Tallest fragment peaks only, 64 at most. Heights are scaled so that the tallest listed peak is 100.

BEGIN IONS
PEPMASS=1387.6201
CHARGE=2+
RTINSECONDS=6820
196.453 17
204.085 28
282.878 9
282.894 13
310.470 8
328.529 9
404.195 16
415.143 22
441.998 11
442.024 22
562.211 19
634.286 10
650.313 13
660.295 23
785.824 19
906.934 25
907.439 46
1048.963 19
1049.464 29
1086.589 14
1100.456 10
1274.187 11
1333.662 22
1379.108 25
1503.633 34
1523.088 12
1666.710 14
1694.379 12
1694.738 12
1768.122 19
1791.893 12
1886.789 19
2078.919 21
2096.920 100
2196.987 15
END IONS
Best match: QSTDFVPLGYYPEEHFTEETPC[Carbamidomethyl]K
Estimated confidence: 0.90
Calculated monoisotopic mass: 2773.2218 Da
Backbone bonds with an ion: 6 of 22
Observed mass: 2773.226 Da
Ion assignments:
mz,ion
404.195,y3
415.143,b4-NH3
562.211,b5-NH3
634.286,y5
660.295,b6-H2O
1048.963,y17 2+
1049.464,y17 2+ isotope
1379.108,precursor-NH3 2+
1503.633,y12
1666.710,y13
1886.789,y15
2078.919,y17-H2O
2096.920,y17

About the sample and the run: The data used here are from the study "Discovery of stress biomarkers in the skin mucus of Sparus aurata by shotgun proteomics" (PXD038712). Organism(s): Sparus aurata. Sample details: material: skin mucus; treatment: hypoxia. Cleaved with trypsin. Data were collected on Q Exactive.